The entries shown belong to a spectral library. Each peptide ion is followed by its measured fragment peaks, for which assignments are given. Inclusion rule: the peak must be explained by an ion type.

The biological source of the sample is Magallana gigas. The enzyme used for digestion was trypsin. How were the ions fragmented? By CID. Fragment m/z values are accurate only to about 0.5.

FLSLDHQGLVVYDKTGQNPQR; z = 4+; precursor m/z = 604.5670
233.14	26	a2
261.14	31	b2
400.35	28	y3
465.00	77	y8²⁺
522.35	53	y9²⁺
555.81	73	b10²⁺
595.15	118	y10-H2O²⁺
653.33	264	y11²⁺
699.41	26	y6
700.44	12	y6+i
702.97	114	y12²⁺
713.43	72	b6
719.39	999	y19³⁺
800.48	44	y7
801.46	21	y7+i
1011.46	22	b9
1012.52	12	b9+i
1110.59	25	b10
Reliability: secure, 99%

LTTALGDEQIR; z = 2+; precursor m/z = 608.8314
175.11	22	y1
215.18	27	b2
369.22	69	b4-H2O
387.27	47	b4
482.26	135	b5-H2O
492.93	319	y9-H2O²⁺
500.27	251	b5
501.71	165	y9²⁺
539.36	44	b6-H2O
545.37	121	y4
552.20	96	y10²⁺
557.29	34	b6
599.78	503	parent-H2O²⁺
654.39	31	b7-H2O
660.44	167	y5
672.37	41	b7
717.44	999	y6
718.35	99	y6+i
830.50	247	y7
831.60	39	y7+i
1002.52	124	y9
1024.58	23	b10-H2O
Reliability: secure, 99%

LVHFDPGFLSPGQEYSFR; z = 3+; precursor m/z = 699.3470
492.46	999	y8²⁺
513.87	208	b9²⁺
535.94	354	y9²⁺
548.46	96	b10-H2O²⁺
557.53	854	b10²⁺
596.86	84	b11-H2O²⁺
734.09	85	y13-H2O²⁺
829.44	51	y6
830.26	25	y6+i
844.69	99	b15²⁺
865.13	95	y15-H2O²⁺
868.43	37	y7-H2O
886.53	100	y7
913.47	126	b8
914.47	39	b8+i
983.48	723	y8
984.54	183	y8+i
1026.49	150	b9
1027.66	47	b9+i
1070.52	173	y9
1071.53	67	y9+i
1113.65	269	b10
1114.56	94	b10+i
Reliability: secure, 99%